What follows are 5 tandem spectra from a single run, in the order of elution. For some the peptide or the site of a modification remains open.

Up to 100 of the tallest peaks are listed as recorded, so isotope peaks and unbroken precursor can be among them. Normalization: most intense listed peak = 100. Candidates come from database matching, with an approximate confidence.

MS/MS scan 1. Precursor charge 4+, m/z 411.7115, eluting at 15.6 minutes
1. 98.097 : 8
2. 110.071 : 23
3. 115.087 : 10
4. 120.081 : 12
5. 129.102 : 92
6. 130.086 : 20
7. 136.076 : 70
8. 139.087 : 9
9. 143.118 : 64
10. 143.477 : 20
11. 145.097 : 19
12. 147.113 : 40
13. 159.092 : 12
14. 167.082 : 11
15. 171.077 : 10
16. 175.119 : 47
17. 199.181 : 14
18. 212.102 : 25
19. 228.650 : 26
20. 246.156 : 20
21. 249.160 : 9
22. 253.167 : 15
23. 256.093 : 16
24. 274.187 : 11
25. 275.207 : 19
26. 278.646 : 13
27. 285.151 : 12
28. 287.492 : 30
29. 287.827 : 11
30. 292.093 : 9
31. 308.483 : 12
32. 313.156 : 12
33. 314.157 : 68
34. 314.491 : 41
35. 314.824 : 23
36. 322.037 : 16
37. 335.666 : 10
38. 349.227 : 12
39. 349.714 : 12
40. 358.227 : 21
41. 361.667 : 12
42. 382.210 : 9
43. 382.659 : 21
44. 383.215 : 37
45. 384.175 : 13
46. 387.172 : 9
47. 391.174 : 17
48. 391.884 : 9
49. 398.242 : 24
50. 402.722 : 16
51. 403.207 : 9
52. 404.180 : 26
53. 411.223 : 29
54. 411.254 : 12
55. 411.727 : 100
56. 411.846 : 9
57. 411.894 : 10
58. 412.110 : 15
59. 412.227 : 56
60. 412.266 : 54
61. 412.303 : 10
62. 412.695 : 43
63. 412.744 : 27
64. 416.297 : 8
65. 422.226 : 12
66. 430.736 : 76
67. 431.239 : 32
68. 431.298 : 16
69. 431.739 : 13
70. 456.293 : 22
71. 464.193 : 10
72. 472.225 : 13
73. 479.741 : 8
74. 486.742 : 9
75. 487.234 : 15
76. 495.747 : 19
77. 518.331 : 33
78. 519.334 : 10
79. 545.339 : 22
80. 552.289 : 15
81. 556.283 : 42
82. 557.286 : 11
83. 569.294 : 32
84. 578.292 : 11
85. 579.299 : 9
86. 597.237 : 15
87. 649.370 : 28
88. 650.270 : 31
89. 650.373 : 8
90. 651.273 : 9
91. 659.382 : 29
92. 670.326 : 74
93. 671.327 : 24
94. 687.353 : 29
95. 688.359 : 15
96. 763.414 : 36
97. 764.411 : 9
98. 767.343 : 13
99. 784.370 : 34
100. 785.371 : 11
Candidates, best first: {"IRND[Carbamidomethyl]NNPNMSGVKK": "50%", "[Carbamidomethyl]-IRNDNNPNMSGVKK": "15%"}
The doubt is over which residue is modified.
Measured neutral mass: 1642.817 Da
Peak labels (first sequence):
y1-H2O 129.102
y1-NH3 130.086
y1 147.113
b2-NH3 253.167
y2 275.207
b4++ 278.646
y8+++ 287.492
y8+++ isotope 287.827
b5++ 335.666
y7++ 382.210
b6-NH3++ 384.175
y8-NH3++ 422.226
y8++ 430.736
y8++ isotope 431.239
y4 431.298
y8++ 2nd isotope 431.739
y5 518.331
y5 isotope 519.334
b4 556.283
b4 isotope 557.286
y6 649.370
y6 isotope 650.373
b5 670.326
b5 isotope 671.327
y7 763.414
y7 isotope 764.411
b6-NH3 767.343
b6 784.370
b6 isotope 785.371

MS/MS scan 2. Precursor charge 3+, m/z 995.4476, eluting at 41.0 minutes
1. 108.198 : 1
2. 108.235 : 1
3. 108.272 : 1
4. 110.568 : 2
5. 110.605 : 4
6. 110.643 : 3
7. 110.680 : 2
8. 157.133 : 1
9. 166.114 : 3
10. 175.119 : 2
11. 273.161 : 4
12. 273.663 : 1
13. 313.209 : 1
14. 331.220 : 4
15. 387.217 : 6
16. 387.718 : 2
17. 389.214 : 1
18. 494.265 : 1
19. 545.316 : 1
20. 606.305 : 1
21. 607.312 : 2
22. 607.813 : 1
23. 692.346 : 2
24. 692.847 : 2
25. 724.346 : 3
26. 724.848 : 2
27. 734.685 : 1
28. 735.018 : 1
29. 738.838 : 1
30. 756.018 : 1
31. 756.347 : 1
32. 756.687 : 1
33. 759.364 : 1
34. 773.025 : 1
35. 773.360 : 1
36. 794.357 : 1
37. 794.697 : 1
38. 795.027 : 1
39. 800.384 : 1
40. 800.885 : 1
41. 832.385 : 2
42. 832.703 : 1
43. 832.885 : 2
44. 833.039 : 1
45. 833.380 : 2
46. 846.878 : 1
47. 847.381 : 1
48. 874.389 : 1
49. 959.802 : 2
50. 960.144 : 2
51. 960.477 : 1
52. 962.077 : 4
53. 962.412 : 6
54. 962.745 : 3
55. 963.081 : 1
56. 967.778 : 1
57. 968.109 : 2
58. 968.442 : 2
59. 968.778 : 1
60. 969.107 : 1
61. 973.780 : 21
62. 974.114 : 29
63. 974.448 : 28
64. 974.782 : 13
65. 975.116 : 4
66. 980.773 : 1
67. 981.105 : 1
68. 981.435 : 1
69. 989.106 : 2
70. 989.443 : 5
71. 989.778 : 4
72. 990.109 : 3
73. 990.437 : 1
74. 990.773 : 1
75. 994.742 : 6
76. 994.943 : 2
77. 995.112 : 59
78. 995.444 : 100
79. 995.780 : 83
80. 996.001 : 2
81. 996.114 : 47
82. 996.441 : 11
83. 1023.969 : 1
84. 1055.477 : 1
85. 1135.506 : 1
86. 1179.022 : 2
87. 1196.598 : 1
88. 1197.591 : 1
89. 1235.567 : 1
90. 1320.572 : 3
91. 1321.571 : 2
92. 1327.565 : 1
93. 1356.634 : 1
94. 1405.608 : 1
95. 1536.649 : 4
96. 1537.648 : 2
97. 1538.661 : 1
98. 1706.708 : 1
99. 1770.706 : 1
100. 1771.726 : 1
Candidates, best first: {"ALTSDDDRPYADTDSM[Oxidation]PEVDLDVDRR picked at isotope +1": "98%"}
PTMs: oxidation on M16
Cleavages seen: 9 of 25
Measured neutral mass: 2983.321 Da (M+1 peak)
Residues the ladder does not order: A1-R8, P9-D12, T13-D14, S15-M16, P17-E18, V19-D20, L21-D22, V23-D24
Peak labels:
a2 157.133
y2++ 166.114
y1 175.119
y4++ 273.161
y4++ isotope 273.663
y2-H2O 313.209
y2 331.220
y6++ 387.217
y6++ isotope 387.718
y8++ 494.265
y4 545.316
y10++ 607.312
y10++ isotope 607.813
y12-CH4SO++ 692.346
y12-CH4SO++ isotope 692.847
y12++ 724.346
y12++ isotope 724.848
y14-CH4SO++ 800.384
y14-CH4SO++ isotope 800.885
y14++ 832.385
y14++ isotope 832.885
y14++ 2nd isotope 833.380
b8 874.389
precursor-CH4SO+++ 973.780
precursor-CH4SO+++ isotope 974.114
precursor-CH4SO+++ 2nd isotope 974.448
precursor-CH4SO+++ 3rd isotope 974.782
precursor-H2O+++ 989.106
precursor-NH3+++ 989.443
precursor-NH3+++ isotope 989.778
precursor-NH3+++ 2nd isotope 990.109
precursor-NH3+++ 3rd isotope 990.437
precursor+++ 995.112
precursor+++ isotope 995.444
precursor+++ 2nd isotope 995.780
precursor+++ 3rd isotope 996.114
y18++ 1055.477
y10-NH3 1196.598
y10-NH3 isotope 1197.591
b12 1320.572
b12 isotope 1321.571
b14 1536.649
b14 isotope 1537.648
b14 2nd isotope 1538.661
b16-CH4SO 1706.708
b16 1770.706

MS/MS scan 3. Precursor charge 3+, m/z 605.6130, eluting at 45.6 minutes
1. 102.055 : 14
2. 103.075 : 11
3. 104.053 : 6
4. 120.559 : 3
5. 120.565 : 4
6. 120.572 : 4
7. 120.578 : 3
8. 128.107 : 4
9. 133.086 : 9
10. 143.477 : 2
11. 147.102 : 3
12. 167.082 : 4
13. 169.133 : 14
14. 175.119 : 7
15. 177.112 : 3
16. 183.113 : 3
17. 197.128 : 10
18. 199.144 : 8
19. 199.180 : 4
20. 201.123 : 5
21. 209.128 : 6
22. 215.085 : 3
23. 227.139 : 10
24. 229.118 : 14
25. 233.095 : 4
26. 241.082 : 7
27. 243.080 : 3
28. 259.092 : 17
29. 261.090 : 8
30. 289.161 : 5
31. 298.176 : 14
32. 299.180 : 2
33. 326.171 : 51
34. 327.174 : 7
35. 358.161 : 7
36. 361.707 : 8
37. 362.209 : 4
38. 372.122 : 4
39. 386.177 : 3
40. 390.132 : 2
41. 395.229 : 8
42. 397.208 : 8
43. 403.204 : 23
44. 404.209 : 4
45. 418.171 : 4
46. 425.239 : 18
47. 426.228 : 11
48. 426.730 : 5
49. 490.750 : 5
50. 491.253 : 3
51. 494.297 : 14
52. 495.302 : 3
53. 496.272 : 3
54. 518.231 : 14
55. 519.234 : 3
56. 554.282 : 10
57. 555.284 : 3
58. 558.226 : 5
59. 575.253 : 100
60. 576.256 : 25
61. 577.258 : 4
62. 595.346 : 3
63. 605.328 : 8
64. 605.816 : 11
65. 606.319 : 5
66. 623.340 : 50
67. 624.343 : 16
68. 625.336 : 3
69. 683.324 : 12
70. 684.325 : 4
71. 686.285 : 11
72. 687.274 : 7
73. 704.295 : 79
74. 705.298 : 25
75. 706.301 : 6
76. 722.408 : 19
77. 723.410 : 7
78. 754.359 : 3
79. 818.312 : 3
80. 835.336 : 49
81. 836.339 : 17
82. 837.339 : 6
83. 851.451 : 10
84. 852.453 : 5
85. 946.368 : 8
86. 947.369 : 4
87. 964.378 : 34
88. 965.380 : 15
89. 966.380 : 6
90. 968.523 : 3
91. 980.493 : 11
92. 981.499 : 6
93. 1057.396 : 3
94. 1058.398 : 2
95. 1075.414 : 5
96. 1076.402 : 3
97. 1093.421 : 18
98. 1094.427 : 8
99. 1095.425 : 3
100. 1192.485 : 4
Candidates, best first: {"[Acetyl]-LAAPVEVEEMEGDNNR": "80%"}
Measured neutral mass: 1813.817 Da
Peak labels:
Imm-E 102.055
Imm-M 104.053
a1 128.107
internal PV-CO 169.133
y1 175.119
internal PV 197.128
a2 199.144
internal VE-CO 201.123
b2-H2O 209.128
b2 227.139
internal VE 229.118
internal EM-CO 233.095
internal EE-H2O 241.082
internal EM-H2O 243.080
internal EE 259.092
internal EM 261.090
y2 289.161
b3 298.176
b3 isotope 299.180
internal PVE 326.171
internal PVE isotope 327.174
internal EVE 358.161
internal EEM-H2O 372.122
y3-NH3 386.177
internal EEM 390.132
b4 395.229
internal APVE 397.208
y3 403.204
y3 isotope 404.209
y7++ 418.171
internal PVEV 425.239
b5 494.297
b5 isotope 495.302
y4 518.231
y4 isotope 519.234
internal PVEVE 554.282
internal PVEVE isotope 555.284
y5-NH3 558.226
y5 575.253
y5 isotope 576.256
y5 2nd isotope 577.258
a6 595.346
b6 623.340
b6 isotope 624.343
internal PVEVEE 683.324
internal PVEVEE isotope 684.325
y6-H2O 686.285
y6-NH3 687.274
y6 704.295
y6 isotope 705.298
y6 2nd isotope 706.301
b7 722.408
b7 isotope 723.410
y7-NH3 818.312
y7 835.336
y7 isotope 836.339
y7 2nd isotope 837.339
b8 851.451
b8 isotope 852.453
y8-H2O 946.368
y8-H2O isotope 947.369
y8 964.378
y8 isotope 965.380
y8 2nd isotope 966.380
b9 980.493
b9 isotope 981.499
y9-H2O 1075.414
y9-NH3 1076.402
y9 1093.421
y9 isotope 1094.427
y9 2nd isotope 1095.425
y10 1192.485

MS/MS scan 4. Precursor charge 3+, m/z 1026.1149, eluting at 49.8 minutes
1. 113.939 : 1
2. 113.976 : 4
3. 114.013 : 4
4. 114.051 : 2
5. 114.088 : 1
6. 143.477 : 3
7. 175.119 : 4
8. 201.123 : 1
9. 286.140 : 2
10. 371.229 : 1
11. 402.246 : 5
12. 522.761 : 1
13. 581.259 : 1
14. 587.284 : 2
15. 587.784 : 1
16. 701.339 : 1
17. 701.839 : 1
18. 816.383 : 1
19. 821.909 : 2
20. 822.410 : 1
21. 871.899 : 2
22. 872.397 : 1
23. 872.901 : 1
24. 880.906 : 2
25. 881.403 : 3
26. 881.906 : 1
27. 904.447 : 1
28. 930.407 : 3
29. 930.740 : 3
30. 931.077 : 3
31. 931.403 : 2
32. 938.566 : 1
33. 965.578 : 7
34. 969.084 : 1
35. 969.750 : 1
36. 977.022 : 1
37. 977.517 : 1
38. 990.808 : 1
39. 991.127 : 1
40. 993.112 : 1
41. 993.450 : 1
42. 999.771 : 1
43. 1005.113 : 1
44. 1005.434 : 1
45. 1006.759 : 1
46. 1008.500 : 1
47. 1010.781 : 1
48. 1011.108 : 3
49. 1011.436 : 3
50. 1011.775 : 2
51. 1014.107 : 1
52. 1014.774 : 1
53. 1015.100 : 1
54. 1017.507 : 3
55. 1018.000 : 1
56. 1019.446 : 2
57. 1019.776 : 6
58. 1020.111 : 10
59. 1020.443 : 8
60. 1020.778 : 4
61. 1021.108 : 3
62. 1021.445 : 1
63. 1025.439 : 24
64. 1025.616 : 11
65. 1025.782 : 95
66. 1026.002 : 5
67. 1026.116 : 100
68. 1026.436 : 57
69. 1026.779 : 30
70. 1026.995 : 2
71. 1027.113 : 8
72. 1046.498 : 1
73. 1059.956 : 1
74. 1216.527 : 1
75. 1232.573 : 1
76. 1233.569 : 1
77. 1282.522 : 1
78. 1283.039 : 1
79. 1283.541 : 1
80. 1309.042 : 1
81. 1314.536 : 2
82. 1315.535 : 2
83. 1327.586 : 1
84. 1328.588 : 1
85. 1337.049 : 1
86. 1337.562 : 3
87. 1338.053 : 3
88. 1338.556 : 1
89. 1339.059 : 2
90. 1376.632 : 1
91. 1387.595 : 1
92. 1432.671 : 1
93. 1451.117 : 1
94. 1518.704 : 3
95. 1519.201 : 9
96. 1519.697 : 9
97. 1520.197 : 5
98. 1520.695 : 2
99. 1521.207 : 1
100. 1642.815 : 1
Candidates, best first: {"VADILFNEQM[Oxidation]DETEVEERNEQDVQR with an aluminium ion in place of three protons (+23.958 Da) (unlocalised)": "90%"}
Measured neutral mass: 3075.323 Da
Peak labels:
y1 175.119
b3 286.140
y3 402.246
y8++ 522.761
y9++ 587.284
y9++ isotope 587.784
y11++ 701.339
y11++ isotope 701.839
y13++ 816.383
y14-H2O++ 871.899
y14-H2O++ isotope 872.397
y14-H2O++ 2nd isotope 872.901
y14++ 880.906
y14++ isotope 881.403
y14++ 2nd isotope 881.906
y22+++ 931.077
y22+++ isotope 931.403
precursor+++ 1026.116
b23++ 1387.595

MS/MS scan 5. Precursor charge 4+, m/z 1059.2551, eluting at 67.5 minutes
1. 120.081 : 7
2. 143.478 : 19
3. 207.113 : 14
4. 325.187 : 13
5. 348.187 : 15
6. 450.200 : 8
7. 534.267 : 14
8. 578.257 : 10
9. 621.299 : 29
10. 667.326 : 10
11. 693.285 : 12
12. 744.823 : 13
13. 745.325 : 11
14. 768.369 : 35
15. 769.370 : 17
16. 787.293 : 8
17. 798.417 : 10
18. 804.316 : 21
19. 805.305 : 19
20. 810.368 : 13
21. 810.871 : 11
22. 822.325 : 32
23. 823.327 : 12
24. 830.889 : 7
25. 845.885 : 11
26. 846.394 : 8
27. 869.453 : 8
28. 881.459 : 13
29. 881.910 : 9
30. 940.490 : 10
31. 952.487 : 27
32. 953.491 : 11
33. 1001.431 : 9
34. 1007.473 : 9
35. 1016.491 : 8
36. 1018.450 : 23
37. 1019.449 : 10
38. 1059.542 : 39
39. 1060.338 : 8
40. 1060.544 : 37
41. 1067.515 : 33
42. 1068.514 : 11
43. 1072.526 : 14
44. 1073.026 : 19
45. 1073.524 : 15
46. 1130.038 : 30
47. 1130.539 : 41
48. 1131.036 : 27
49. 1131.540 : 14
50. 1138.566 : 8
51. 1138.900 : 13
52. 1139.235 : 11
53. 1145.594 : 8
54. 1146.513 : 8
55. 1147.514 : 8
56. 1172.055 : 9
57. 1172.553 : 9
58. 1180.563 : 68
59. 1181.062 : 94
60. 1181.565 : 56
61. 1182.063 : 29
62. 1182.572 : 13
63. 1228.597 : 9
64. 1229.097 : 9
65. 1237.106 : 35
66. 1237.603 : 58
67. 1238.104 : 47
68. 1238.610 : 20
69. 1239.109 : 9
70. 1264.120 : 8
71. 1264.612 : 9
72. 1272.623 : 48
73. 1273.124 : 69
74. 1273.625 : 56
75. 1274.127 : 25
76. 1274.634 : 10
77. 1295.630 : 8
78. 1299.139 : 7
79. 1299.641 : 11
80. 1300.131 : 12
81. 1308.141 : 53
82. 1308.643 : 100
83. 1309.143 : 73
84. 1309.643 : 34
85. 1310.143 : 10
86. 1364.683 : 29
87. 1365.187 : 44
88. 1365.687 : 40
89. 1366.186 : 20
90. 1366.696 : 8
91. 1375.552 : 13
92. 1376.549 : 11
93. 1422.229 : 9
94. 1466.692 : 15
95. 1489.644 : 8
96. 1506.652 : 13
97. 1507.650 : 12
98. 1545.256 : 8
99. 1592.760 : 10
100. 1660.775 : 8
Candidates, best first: {"SFNTQDEPVQC[Carbamidomethyl]SLIAALTDIQIEH[Carbamidomethyl]GDQVDALFSWNSK": "70%"}
Measured neutral mass: 4232.991 Da
Peak labels:
Imm-F 120.081
a2 207.113
internal PVQ 325.187
y3 348.187
b4 450.200
y4 534.267
b5 578.257
y5 621.299
b6 693.285
y6 768.369
y6 isotope 769.370
b7-H2O 804.316
b7-NH3 805.305
b7 822.325
b7 isotope 823.327
y14++ 830.889
y7 881.459
y8 952.487
y8 isotope 953.491
y17-NH3++ 1007.473
b9 1018.450
b9 isotope 1019.449
y9 1067.515
y9 isotope 1068.514
y18++ 1072.526
y18++ isotope 1073.026
y18++ 2nd isotope 1073.524
y19++ 1130.038
y19++ isotope 1130.539
y19++ 2nd isotope 1131.036
y19++ 3rd isotope 1131.540
b10 1146.513
b10 isotope 1147.514
y20-NH3++ 1172.055
y20-NH3++ isotope 1172.553
y20++ 1180.563
y20++ isotope 1181.062
y20++ 2nd isotope 1181.565
y20++ 3rd isotope 1182.063
y21-NH3++ 1228.597
y21-NH3++ isotope 1229.097
y21++ 1237.106
y21++ isotope 1237.603
y21++ 2nd isotope 1238.104
y21++ 3rd isotope 1238.610
y22++ 1272.623
y22++ isotope 1273.124
y22++ 2nd isotope 1273.625
y22++ 3rd isotope 1274.127
y23-H2O++ 1299.139
y23-H2O++ isotope 1299.641
y23-H2O++ 2nd isotope 1300.131
y23++ 1308.141
y23++ isotope 1308.643
y23++ 2nd isotope 1309.143
y23++ 3rd isotope 1309.643
y24++ 1364.683
y24++ isotope 1365.187
y24++ 2nd isotope 1365.687
y24++ 3rd isotope 1366.186
b12-H2O 1375.552
b12-H2O isotope 1376.549
y13 1466.692
b13 1506.652
b13 isotope 1507.650
y14 1660.775

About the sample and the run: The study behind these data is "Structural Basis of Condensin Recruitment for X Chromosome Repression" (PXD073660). The material is from Caenorhabditis elegans. Digestion enzyme: trypsin. Mass spectrometer: Orbitrap Ascend.